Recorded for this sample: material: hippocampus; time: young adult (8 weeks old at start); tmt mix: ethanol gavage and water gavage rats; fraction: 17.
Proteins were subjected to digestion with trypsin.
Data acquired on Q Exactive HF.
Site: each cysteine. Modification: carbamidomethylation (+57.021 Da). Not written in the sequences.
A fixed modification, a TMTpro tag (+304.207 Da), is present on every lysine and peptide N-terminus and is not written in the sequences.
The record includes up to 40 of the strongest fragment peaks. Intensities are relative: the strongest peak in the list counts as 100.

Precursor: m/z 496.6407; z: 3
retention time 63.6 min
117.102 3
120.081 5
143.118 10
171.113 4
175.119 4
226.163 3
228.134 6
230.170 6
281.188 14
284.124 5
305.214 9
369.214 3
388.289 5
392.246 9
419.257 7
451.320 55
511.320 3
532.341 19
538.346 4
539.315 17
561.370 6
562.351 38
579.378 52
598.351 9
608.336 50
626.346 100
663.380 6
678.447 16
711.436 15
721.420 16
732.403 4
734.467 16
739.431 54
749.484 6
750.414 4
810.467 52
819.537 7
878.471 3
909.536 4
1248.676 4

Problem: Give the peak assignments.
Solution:
| m/z | ion |
|---|---|
| 451.320 | y1 +K |
| 226.163 | y1 2+ |
| 579.378 | y2 +Q |
| 678.447 | y3 +V |
| 749.484 | y4 +A |
| 392.246 | b1 +S |
| 539.315 | b2 +F |
| 626.346 | b3 +S |
| 739.431 | b4 +I |
| 810.467 | b5 +A |
| 909.536 | b6 +V |
| 561.370 | y2-H2O |
| 562.351 | y2-NH3 |
| 608.336 | b3-H2O |
| 721.420 | b4-H2O |
| 511.320 | a2 |
| 598.351 | a3 |
| 711.436 | a4 |
| 143.118 | internal-AV-CO |
| 171.113 | internal-AV |
| 228.134 | internal-VQ |
| 120.081 | immonium F |
| 305.214 | intact tag |

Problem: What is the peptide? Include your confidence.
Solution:
#1 SFSIAVQK | almost certain

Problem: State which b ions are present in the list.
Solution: b1, b2, b3, b4, b5 and b6.

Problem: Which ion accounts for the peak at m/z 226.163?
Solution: m/z 226.163 is labelled y1 2+, which refers to the last residue (K), charge 2+.